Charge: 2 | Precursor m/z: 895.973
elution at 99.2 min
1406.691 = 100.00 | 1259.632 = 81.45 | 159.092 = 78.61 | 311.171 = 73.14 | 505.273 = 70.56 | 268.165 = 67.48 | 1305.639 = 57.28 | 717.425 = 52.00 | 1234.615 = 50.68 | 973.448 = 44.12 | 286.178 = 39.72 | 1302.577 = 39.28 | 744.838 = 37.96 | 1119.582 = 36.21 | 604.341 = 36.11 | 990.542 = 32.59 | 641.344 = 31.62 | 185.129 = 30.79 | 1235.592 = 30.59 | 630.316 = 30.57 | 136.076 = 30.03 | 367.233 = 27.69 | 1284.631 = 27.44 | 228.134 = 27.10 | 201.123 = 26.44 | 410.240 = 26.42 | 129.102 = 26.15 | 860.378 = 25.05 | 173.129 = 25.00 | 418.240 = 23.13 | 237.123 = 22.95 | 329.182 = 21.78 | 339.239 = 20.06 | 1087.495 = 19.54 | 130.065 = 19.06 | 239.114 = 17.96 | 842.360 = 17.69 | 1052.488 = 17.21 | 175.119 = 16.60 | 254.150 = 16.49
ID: LATVTADEC(+57.02)ILVSSVGR, very strong, 99%
Modified residues: carbamidomethylation on C9
Formula: C75H131N21O27S
Theoretical neutral mass: 1789.9244 Da
Explained intensity: 47%
Cleavages seen: 12 of 16
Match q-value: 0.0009
Specificity: one end was not made by the enzyme
Order not shown by the fragments: L1-A2, C9-I10, S14-G16
Peak annotations:
1406.691 = 100.00 y13 | 1259.632 = 81.45 ? | 159.092 = 78.61 ? | 311.171 = 73.14 ? | 505.273 = 70.56 y5 | 268.165 = 67.48 b3-H2O | 1305.639 = 57.28 y12 | 717.425 = 52.00 y7 | 1234.615 = 50.68 y11 | 973.448 = 44.12 ? | 286.178 = 39.72 b3 | 1302.577 = 39.28 ? | 744.838 = 37.96 ? | 1119.582 = 36.21 y10 | 604.341 = 36.11 y6 | 990.542 = 32.59 y9 | 641.344 = 31.62 ? | 185.129 = 30.79 b2 | 1235.592 = 30.59 ? | 630.316 = 30.57 ? | 136.076 = 30.03 ? | 367.233 = 27.69 b4-H2O | 1284.631 = 27.44 ? | 228.134 = 27.10 ? | 201.123 = 26.44 int TV | 410.240 = 26.42 ? | 129.102 = 26.15 ? | 860.378 = 25.05 ? | 173.129 = 25.00 int TV-CO | 418.240 = 23.13 y4 | 237.123 = 22.95 ? | 329.182 = 21.78 ? | 339.239 = 20.06 ? | 1087.495 = 19.54 ? | 130.065 = 19.06 ? | 239.114 = 17.96 ? | 842.360 = 17.69 ? | 1052.488 = 17.21 ? | 175.119 = 16.60 y1 | 254.150 = 16.49 ?

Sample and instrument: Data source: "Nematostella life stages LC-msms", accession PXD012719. Sampled organism(s): Nematostella vectensis. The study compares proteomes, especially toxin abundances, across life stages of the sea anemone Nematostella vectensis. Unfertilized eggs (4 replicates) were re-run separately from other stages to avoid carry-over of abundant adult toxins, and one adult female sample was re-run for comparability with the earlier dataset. The peptides come from proteins digested with trypsin. Measured on Q Exactive (HCD).